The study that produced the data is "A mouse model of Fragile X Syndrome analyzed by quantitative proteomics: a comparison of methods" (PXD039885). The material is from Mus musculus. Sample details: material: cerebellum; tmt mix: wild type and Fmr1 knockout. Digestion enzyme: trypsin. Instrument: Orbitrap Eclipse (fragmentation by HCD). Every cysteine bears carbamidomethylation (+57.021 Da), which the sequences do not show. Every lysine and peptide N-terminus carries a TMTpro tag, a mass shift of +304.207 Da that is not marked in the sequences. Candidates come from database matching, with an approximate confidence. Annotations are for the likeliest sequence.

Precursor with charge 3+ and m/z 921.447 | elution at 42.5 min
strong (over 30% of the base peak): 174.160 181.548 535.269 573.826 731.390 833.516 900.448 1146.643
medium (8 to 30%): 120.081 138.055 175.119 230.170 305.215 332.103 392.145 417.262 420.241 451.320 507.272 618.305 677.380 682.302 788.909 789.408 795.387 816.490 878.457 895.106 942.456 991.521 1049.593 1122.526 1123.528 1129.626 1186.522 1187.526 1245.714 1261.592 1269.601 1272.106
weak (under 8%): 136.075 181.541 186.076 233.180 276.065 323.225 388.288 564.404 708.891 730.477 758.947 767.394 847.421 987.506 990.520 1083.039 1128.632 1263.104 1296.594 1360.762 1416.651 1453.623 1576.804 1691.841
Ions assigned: y7 at 1146.643; b2 at 535.269; y4 at 833.516; b4-CH4SO at 731.390; y7++ at 573.826; b4 at 795.387; y1 at 175.119; b3 at 682.302; tag ion at 305.215; imm(F) at 120.081; b1 at 420.241; y4-NH3 at 816.490; y11++ 13C at 789.408; b7-CH4SO 13C at 1123.528; y4++ at 417.262; b7-CH4SO at 1122.526; b5 at 942.456; b3-CH4SO at 618.305; y8 at 1245.714; y11++ at 788.909; y7-NH3 at 1129.626; b5-CH4SO at 878.457; a2 at 507.272; y6 at 1049.593; b7 13C at 1187.526; FED internal at 392.145; CGN internal at 332.103; b7 at 1186.522; y11 at 1576.804; y10++ at 708.891; y12 at 1691.841; DC internal at 276.065; y7-H2O at 1128.632; a4 at 767.394; b10-CH4SO at 1453.623
Best candidate: DDM[Oxidation]IFEDCGNVPSEPKER
Confidence in the match: almost certain, 99%
Lower-ranked matches: n/a
Theoretical neutral mass: 2761.3184 Da
Share of listed intensity explained: 64%
Bond coverage: 13 of 17
Protein match: Sodium/potassium-transporting ATPase subunit beta-1 (Atp1b1, P14094)
Species: Mus musculus
Observed mass: 2761.319 Da